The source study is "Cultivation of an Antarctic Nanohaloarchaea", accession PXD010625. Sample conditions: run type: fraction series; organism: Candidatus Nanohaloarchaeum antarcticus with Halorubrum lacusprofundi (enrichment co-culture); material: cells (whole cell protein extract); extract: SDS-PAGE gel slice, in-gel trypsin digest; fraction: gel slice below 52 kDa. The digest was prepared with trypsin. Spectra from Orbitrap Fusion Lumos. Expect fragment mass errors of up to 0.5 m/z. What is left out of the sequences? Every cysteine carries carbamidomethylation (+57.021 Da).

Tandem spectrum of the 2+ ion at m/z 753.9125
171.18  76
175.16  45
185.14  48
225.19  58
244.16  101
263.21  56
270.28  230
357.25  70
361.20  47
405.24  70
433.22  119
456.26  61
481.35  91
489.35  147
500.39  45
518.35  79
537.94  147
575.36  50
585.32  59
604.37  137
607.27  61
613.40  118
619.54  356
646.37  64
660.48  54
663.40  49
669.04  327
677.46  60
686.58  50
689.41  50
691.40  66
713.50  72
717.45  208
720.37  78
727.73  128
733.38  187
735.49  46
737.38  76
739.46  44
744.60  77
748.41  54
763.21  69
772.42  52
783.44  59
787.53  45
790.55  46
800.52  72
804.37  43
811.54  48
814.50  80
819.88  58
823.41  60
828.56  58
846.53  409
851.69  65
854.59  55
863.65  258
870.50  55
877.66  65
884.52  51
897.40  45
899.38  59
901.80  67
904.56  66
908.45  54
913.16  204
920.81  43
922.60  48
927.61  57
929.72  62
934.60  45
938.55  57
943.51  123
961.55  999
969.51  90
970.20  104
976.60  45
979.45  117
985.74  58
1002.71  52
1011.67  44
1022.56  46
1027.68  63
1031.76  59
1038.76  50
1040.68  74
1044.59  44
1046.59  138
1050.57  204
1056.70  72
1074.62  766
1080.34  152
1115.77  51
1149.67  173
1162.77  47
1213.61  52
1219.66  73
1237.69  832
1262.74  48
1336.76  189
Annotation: 171.18 (b2); 175.16 (y1); 244.16 (y2-H2O); 270.28 (b3); 361.20 (y3); 405.24 (a4); 433.22 (b4); 481.35 (y8++); 489.35 (y4); 518.35 (a5); 537.94 (y9++); 604.37 (y5); 619.54 (y10++); 669.04 (y11++); 717.45 (y6); 772.42 (b7-H2O); 790.55 (b7); 828.56 (y7-H2O); 846.53 (y7); 943.51 (y8-H2O); 961.55 (y8); 1056.70 (y9-H2O); 1074.62 (y9); 1219.66 (y10-H2O); 1237.69 (y10); 1336.76 (y11)
Top candidate: GIVYIDEIDKVSR - almost certain
Modified residues: none
Calculated mass: 1505.8090 Da
Matched intensity: 52%
Neutral mass: 1505.810 Da
Order not shown by the fragments: G1-I2, V11-S12